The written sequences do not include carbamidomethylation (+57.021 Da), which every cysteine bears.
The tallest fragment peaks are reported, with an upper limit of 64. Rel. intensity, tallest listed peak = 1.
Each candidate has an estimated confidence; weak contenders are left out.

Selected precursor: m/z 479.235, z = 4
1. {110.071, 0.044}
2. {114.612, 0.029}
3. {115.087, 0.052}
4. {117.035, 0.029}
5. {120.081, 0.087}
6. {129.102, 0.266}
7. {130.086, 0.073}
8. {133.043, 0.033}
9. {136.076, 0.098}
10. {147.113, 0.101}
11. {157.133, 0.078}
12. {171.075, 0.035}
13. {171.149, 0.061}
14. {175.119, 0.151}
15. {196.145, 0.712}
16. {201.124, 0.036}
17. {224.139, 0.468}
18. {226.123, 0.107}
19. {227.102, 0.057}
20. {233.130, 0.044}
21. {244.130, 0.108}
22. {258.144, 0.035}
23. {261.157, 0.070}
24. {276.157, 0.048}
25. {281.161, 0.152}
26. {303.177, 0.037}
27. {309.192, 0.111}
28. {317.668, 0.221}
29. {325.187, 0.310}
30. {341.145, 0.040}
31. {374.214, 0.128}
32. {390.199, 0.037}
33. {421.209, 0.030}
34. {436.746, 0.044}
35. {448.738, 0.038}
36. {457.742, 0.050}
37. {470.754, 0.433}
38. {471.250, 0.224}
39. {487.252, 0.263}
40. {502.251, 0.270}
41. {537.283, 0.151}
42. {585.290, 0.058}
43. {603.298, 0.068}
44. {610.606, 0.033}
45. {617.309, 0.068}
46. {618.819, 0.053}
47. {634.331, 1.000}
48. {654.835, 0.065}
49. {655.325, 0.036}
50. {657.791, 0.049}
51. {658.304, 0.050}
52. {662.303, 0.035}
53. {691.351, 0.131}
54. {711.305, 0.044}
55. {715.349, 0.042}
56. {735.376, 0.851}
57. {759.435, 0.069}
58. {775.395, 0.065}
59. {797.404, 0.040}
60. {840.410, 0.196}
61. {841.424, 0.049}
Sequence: KETKPEPMEEDLPENK [90%]
PTMs: none; Molecular formula: C81H132N20O31S; Share of listed intensity explained: 15%; Bonds covered: 8 of 15; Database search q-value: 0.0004; Protein: Stress-induced-phosphoprotein 1 (STIP1, P31948); Position in protein: 207-222; Observed mass: 1912.911 Da
Peak labels: 147.113 y1+, 261.157 y2+, 390.199 y3+, 487.252 y4+, 244.130 y4++, 715.349 y6+, 258.144 b2+, 471.250 b8++, 657.791 b11++, 129.102 y1-H2O+, 130.086 y1-NH3+

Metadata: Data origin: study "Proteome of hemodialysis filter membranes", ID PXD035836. The sample originates from Homo sapiens. The protein sample was treated with trypsin for digestion. Frag. method: HCD.